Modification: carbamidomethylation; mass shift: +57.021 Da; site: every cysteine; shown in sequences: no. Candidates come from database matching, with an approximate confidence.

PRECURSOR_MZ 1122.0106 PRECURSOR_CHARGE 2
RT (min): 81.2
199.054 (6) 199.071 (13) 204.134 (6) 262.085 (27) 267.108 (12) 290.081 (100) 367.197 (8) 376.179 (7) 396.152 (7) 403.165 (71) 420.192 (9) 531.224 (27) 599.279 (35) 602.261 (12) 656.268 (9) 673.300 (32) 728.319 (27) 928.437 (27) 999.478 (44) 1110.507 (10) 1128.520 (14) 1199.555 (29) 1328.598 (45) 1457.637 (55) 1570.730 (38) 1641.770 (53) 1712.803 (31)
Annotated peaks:
204.134 y2
599.279 y5
728.319 y6
928.437 y8
999.478 y9
1128.520 y10
1199.555 y11
1328.598 y12
1457.637 y13
1570.730 y14
1641.770 y15
1712.803 y16
290.081 b2
403.165 b3
531.224 b4
602.261 b5
673.300 b6
1110.507 y10-H2O
656.268 b6-NH3
262.085 a2
267.108 internal EH
396.152 internal EHE
Matches:
  CELQAALEEAEASLEHEEGK, tentative, 50%
  CEIQAALEEAEASLEHEEGK, tentative, 50%
Measured neutral mass: 2242.007 Da

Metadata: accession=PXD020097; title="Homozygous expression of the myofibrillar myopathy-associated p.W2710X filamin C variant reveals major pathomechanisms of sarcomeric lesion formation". Sample origin: Mus musculus. Sample details: material: soleus muscle fiber sarcoplasm, laser-microdissected; extract: tryptic digest. The peptides come from proteins digested with trypsin. Acquisition instrument: Q Exactive.